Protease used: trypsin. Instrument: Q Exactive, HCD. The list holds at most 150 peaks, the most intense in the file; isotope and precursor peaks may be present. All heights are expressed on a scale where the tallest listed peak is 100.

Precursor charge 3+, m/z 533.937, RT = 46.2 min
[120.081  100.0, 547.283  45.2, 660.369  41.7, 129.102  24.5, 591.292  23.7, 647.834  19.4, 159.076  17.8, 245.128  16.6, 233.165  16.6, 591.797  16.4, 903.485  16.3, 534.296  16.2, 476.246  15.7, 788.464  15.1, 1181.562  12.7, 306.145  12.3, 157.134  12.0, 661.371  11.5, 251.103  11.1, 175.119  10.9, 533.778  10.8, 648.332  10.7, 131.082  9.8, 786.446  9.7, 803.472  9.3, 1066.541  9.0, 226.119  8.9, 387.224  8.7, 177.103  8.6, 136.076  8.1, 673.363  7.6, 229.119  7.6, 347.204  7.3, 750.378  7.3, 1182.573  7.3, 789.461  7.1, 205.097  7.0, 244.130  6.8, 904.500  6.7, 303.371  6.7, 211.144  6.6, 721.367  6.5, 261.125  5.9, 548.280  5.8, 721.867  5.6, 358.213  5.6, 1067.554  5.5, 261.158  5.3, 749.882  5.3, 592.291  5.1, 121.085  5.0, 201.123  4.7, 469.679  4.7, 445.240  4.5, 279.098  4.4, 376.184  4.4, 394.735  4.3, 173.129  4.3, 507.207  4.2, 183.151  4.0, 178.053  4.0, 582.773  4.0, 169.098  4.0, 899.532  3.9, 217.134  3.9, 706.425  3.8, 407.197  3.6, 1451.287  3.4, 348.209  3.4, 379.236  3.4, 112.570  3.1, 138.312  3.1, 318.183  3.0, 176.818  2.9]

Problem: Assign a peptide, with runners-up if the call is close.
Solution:
1. TGFIDYDKLAETAR (99%)

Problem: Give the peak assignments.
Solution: 120.08 (imm. F) | 121.09 (imm. F M+1) | 131.08 (a2) | 136.08 (imm. Y) | 159.08 (b2) | 175.12 (y1) | 177.10 (GF-CO internal) | 201.12 (ID-CO internal) | 205.10 (GF internal) | 229.12 (ID internal) | 233.17 (FI-CO internal) | 244.13 (DK internal) | 251.10 (DY-CO internal) | 261.16 (FI internal) | 279.10 (DY internal) | 306.15 (b3) | 318.18 (GFI internal) | 347.20 (y3) | 348.21 (y3 M+1) | 376.18 (FID internal) | 394.74 (y7++) | 476.25 (y4) | 507.21 (IDYD internal) | 547.28 (y5) | 582.77 (y10-NH3++) | 591.29 (y10++) | 591.80 (y10++ M+1) | 647.83 (y11++) | 648.33 (y11++ M+1) | 660.37 (y6) | 661.37 (y6 M+1) | 721.37 (y12++) | 721.87 (y12++ M+1) | 749.88 (y13++) | 750.38 (y13++ M+1) | 788.46 (y7) | 789.46 (y7 M+1) | 903.49 (y8) | 1066.54 (y9) | 1181.56 (y10) | 1182.57 (y10 M+1)

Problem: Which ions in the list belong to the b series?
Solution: b2 and b3.